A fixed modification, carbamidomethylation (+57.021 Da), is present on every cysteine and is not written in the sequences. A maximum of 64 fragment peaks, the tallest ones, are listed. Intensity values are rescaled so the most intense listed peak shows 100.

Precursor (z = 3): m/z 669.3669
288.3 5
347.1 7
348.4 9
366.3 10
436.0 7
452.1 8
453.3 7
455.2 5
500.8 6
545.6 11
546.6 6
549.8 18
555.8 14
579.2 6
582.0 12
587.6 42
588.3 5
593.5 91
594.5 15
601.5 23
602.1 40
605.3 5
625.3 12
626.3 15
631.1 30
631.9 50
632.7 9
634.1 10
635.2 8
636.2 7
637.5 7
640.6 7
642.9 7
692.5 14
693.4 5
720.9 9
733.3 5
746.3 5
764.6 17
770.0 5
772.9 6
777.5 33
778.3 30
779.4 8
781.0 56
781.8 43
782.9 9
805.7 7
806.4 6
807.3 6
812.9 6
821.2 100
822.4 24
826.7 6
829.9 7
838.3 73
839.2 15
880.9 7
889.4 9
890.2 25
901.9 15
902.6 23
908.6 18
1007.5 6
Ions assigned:
ion	m/z
y14++	821.2
b11++ or y15+++	593.5
y13++	777.5
y16+++	631.1
y10++	601.5
b8	902.6
b10++	549.8
y7	908.6
y5	692.5
y4	545.6
b3	366.3
y15++	889.4
b3-H2O	348.4
b8++	452.1
b7	805.7
y8	1007.5
y5 isotope	693.4
y2	288.3
Candidates, best first:
1. DIHSPRVPPVSEFKERI (confidence 99%)
Bonds covered: 11 of 16; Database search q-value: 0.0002; Species: Schizosaccharomyces pombe; Neutral mass: 2005.079 Da

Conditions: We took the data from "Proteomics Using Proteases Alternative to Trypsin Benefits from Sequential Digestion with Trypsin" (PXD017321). The sample material stems from Schizosaccharomyces pombe OY26. Sample details: strain: oy26; material: whole cell lysate; extract: in-gel digest with AspN. Proteins were cut into peptides with Asp-N. Setup: LTQ Orbitrap Elite, CID. The fragment scans are low resolution (about ±0.5 m/z).